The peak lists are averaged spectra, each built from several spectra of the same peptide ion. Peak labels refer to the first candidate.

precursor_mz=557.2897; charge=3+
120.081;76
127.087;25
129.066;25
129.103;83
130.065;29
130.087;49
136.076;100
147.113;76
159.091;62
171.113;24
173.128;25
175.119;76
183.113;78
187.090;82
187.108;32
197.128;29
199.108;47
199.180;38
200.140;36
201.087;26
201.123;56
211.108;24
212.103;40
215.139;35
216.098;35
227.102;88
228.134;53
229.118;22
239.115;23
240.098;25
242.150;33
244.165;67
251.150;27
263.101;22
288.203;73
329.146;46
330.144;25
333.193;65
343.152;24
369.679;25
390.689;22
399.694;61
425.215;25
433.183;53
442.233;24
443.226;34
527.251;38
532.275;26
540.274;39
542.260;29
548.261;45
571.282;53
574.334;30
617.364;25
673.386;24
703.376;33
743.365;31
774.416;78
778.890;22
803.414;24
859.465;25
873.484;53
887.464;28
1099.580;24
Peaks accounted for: y1 (147.113) | y2 (333.193) | y4 (574.334) | y5 (703.376) | y6 (774.416) | y7 (873.484) | y9 (1099.580) | y13(2+) (778.890) | b2 (228.134) | b4 (443.226) | b5 (571.282) | y1-H2O (129.103) | y1-NH3 (130.087) | b2-NH3 (211.108) | b4-H2O (425.215) | a2 (200.140) | internal AEQ (329.146) | internal NSQ (330.144) | internal AEQL (442.233) | imm(W) (159.091)
Possible peptides:
1) LNSQQPEVAEQLWK | 99%
Chemical formula: C74H116N20O24 | Monoisotopic mass: 1668.8471 Da | Intensity explained: 33% | Bonds covered: 10 of 13 | Protein's organism: Escherichia coli | Order not fixed by the main ion series: S3-Q4, P6-E7, Q11-L12

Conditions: The biological source of the sample is Escherichia coli. Fragmentation | HCD.